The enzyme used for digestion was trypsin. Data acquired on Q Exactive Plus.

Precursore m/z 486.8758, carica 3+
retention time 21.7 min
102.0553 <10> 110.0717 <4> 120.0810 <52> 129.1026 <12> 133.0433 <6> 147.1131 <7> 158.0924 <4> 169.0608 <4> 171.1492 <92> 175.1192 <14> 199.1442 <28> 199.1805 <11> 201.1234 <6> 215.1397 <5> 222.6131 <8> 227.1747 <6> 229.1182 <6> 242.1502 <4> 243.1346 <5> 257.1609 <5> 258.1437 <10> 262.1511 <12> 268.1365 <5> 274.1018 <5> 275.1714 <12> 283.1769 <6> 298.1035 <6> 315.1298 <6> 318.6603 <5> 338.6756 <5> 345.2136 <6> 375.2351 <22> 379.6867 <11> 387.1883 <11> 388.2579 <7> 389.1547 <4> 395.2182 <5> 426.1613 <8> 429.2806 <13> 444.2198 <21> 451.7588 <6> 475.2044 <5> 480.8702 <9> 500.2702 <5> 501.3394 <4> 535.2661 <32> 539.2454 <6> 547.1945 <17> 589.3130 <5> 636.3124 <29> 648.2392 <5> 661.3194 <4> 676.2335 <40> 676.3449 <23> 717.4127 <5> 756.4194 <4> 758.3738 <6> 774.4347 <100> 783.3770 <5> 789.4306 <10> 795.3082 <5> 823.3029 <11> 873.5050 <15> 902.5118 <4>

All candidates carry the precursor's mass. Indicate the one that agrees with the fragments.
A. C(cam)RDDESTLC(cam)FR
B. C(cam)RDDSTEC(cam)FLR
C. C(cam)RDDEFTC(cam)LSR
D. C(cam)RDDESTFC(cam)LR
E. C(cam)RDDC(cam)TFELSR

C(cam)RDDEFTC(cam)LSR, candidate C.

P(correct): 0.99
Assigned peaks:
mz,ion
175.1192,y1
262.1511,y2
375.2351,y3
535.2661,y4
268.1365,y4++
636.3124,y5
318.6603,y5++
783.3770,y6
547.1945,b4
274.1018,b4++
676.2335,b5
823.3029,b6
158.0924,y1-NH3
133.0433,a1
648.2392,a5
795.3082,a6
480.8702,p-H2O+++
102.0553,imm E
120.0810,imm F
Probable second peptide in the scan: VVGSELIQK, charge 2, m/z 486.79; its peaks: y1 147.1131, b2 199.1442, y2 275.1714, y3 388.2579, y4 501.3394, y6 717.4127, y7 774.4347, y8 873.5050